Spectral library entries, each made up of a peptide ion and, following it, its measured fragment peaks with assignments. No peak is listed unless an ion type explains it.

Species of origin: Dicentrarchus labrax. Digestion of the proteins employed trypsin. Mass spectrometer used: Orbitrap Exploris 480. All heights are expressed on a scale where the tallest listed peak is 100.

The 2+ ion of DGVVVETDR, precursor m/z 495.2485
145.061:3 a2
171.149:14 VV-CO internal
173.056:14 b2
175.119:30 y1
199.144:9 VV internal
244.129:18 a3
272.124:59 b3
343.200:2 a4
371.192:8 b4
374.169:3 y3-NH3
391.193:12 y3
502.225:3 y4-H2O
520.236:39 y4
602.279:2 y5-NH3
619.304:86 y5
700.367:2 y6-H2O
701.347:2 y6-NH3
718.373:100 y6
Confidence in the match: 0.99

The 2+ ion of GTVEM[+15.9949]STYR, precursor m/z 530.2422
131.081:30 a2
136.076:29 immonium Y
159.076:36 b2
175.119:88 y1
240.134:63 b3-H2O
258.146:17 b3
338.185:20 y2
439.232:18 y3
526.262:64 y4
609.299:53 y5-CH4SO
673.300:79 y5
738.342:100 y6-CH4SO
784.333:22 y6-H2O
802.339:100 y6
837.412:32 y7-CH4SO
901.405:29 y7
Confidence in the match: 0.99

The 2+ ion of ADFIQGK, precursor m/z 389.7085
120.081:100 immonium F
129.102:36 y1-H2O
130.086:17 y1-NH3
147.113:26 y1
159.077:45 a2
187.072:31 b2
204.134:27 y2
233.165:23 FI-CO internal
235.110:8 DF-CO internal
261.161:9 FI internal
263.103:10 DF internal
314.183:23 y3-H2O
315.166:31 y3-NH3
332.193:32 y3
445.277:30 y4
592.345:47 y5
707.373:22 y6
Confidence in the match: 0.99